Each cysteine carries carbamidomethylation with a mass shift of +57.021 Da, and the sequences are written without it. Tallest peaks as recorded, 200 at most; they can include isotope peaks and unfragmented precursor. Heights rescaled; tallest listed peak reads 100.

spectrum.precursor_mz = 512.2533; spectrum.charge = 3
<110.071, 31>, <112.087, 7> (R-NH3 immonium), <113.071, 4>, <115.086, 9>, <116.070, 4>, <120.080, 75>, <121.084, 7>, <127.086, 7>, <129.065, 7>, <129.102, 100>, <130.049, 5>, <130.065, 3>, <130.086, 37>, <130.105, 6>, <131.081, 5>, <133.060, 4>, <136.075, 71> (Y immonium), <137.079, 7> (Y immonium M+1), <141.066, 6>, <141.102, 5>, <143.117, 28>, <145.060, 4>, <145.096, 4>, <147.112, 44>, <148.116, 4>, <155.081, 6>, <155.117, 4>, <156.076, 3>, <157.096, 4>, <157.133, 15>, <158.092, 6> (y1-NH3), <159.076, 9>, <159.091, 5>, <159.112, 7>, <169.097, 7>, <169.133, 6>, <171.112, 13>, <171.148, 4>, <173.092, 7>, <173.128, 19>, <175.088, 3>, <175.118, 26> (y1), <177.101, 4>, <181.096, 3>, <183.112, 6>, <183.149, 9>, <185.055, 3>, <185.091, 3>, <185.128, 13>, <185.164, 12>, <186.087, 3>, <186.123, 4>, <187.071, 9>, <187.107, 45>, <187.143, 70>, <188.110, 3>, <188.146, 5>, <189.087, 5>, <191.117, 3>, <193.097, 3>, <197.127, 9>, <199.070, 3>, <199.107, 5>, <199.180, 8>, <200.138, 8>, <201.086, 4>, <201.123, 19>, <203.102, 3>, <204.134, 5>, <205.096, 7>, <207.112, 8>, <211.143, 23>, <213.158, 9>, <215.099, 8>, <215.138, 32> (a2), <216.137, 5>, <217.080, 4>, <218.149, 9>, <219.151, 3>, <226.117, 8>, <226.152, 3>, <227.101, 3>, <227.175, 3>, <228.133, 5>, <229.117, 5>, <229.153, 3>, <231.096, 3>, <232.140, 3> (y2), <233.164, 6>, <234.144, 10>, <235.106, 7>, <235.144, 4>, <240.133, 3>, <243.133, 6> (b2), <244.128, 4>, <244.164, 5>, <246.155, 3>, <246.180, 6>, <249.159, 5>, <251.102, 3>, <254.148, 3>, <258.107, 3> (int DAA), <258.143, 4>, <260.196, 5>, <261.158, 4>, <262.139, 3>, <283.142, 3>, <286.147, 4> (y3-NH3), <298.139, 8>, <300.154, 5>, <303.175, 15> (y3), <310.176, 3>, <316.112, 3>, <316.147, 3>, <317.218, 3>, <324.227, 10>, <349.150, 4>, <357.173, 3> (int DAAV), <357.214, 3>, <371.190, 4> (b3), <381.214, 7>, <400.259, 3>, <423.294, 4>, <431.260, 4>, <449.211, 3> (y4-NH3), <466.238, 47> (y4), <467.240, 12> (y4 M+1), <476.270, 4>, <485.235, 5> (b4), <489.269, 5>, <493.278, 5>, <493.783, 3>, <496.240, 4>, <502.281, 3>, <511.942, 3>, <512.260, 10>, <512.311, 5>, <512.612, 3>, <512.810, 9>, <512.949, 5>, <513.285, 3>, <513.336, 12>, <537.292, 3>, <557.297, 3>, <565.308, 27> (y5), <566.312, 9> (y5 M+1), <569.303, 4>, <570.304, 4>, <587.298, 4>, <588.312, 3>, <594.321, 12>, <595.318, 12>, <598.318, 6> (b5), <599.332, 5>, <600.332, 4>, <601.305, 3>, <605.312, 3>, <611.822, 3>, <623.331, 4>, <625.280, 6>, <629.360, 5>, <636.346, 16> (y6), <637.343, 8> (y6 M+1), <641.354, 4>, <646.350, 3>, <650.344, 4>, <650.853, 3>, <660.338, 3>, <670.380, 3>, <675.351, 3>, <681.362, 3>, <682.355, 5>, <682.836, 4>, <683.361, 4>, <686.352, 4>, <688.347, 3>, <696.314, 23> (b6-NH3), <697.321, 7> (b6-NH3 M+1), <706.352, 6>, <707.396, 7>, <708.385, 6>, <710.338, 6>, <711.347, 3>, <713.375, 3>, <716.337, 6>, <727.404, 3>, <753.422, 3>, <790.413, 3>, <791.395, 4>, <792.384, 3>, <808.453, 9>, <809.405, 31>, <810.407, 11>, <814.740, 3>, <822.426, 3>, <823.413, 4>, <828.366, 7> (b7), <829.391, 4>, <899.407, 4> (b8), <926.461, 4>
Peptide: IEQNLDDAAVYAGR, 0.99
Mods: none
Elemental formula: C65H103N19O24
Matched intensity: 21%
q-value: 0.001
Residues whose order the peaks leave open: I1-E2

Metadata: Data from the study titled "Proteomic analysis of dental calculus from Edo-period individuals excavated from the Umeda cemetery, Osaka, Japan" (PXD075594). Recorded for this sample: organism: Homo sapiens; material: dental calculus (archaeological). Peptides were produced with trypsin as the protease. MS2 spectra: HCD, acquired on Q Exactive Plus.